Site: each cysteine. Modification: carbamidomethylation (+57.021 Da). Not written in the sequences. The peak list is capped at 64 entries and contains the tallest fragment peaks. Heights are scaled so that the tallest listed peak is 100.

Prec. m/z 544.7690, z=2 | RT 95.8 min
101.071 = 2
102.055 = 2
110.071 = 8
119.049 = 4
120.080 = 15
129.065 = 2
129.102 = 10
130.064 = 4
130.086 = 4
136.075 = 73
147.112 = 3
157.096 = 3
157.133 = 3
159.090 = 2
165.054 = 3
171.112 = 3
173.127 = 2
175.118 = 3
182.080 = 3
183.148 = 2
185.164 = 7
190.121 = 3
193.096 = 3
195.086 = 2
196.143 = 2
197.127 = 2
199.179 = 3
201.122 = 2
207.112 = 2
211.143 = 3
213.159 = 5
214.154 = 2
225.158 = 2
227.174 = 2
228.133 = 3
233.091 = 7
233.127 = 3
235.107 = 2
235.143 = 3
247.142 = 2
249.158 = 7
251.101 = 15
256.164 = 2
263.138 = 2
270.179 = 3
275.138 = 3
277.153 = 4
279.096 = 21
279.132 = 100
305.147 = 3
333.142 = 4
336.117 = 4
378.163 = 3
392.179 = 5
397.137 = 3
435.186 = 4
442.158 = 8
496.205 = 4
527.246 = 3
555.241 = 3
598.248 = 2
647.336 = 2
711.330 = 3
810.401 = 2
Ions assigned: 182.080 y1 +Y, 279.132 y2 +P, 279.096 b2 +YD, 442.158 b3 +Y, 555.241 b4 +I, 711.330 b6 +VG, 810.401 b7 +V, 251.101 a2, 527.246 a4, 129.102 internal VG-CO, 157.096 internal VG, 185.164 internal IV-CO, 197.127 internal VP, 213.159 internal IV, 249.158 internal YI-CO, 256.164 internal VGV, 270.179 internal IVG, 277.153 internal YI, 392.179 internal DYI, 136.075 immonium Y
Match: YDYIVGVPY
Reliability: almost certain, 99%
Next best: none close
Mods: none; Elemental formula: C54H73N9O15; Monoisotopic mass: 1087.5226 Da; Matched intensity: 66%; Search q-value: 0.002; Protein match: Uridine 5'-monophosphate synthase (bma-umps-1, A0A0J9Y162); Protein's organism: Brugia malayi; Order not shown by the fragments: Y1-D2, V5-G6

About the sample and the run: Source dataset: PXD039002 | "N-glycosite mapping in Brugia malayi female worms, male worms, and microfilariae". The sample analysed here came from Brugia malayi. Experimental condition: material: microfilariae; time: microfilariae; treatment: PNGase F deglycosylation in 18O water; extract: total tryptic peptides (no enrichment). The digesting enzyme was trypsin. Peptides were fragmented with HCD and the spectra were recorded on Q Exactive.